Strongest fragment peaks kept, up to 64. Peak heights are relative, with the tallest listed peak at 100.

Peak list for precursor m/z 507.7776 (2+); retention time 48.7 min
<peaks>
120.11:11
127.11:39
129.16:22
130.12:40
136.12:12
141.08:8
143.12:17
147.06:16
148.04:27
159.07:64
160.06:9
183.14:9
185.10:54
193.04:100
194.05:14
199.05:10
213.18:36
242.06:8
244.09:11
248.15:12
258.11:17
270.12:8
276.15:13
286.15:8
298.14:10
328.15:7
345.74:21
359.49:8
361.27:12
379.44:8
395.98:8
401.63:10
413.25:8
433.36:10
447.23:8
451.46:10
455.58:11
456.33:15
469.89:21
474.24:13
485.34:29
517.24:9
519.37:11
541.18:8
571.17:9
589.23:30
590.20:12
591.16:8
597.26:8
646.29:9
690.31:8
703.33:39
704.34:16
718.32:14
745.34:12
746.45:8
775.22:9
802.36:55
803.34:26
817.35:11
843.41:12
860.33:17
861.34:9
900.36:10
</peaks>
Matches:
* PDGVD(+57.02)ILTK, probability 0.55
* (+57.02)-PDGVDILTK, probability 0.15
Measured neutral mass: 1013.541 Da
Marked peaks, taking the likeliest candidate:
mz,ion
147.06,y(1)
185.10,a(2)
213.18,b(2)
242.06,a(3)
248.15,y(2)
270.12,b(3)
361.27,y(3)
401.63,y(7)++
474.24,y(4)
541.18,b(5)
646.29,y(5)
745.34,y(6)
802.36,y(7)
803.34,y(7) 13C
900.36,y(8)-NH3

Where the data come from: Species sampled: Exaiptasia diaphana. Conditions of this sample: material: host tissue fraction (symbionts removed). Enzymatic digestion was performed using trypsin. Run on Orbitrap Fusion Lumos, fragmented with HCD. Low-resolution MS/MS; allow 0.5 m/z on fragment masses.